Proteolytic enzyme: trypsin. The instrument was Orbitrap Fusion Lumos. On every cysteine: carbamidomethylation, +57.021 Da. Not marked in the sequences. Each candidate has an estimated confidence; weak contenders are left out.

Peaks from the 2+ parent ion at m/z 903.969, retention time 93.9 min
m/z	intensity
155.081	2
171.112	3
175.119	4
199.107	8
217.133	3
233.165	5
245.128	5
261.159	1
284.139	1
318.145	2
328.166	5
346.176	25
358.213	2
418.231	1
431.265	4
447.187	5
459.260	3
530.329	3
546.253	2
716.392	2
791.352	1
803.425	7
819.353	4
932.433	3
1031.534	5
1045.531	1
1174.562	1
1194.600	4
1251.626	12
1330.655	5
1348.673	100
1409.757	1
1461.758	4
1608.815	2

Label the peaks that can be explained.
175.119 y1, 530.329 y4, 716.392 y6, 803.425 y7, 1031.534 y9, 1194.600 y10, 1251.626 y11, 1348.673 y12, 1461.758 y13, 1608.815 y14, 199.107 b2, 346.176 b3, 459.260 b4, 1330.655 y12-18, 328.166 b3-18, 171.112 a2, 431.265 a4, 155.081 internal PG, 217.133 internal PF-28, 233.165 internal FI-28, 245.128 internal PF, 261.159 internal FI, 318.145 internal PGY, 358.213 internal PFI, 447.187 internal PGYE, 546.253 internal PGYEV

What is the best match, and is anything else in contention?
TPFIPGYEVSGEILER
Estimated probability: 99%

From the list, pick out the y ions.
y1, y4, y6, y7, y9, y10, y11, y12, y13 and y14.

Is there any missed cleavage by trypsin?
The peptide contains none.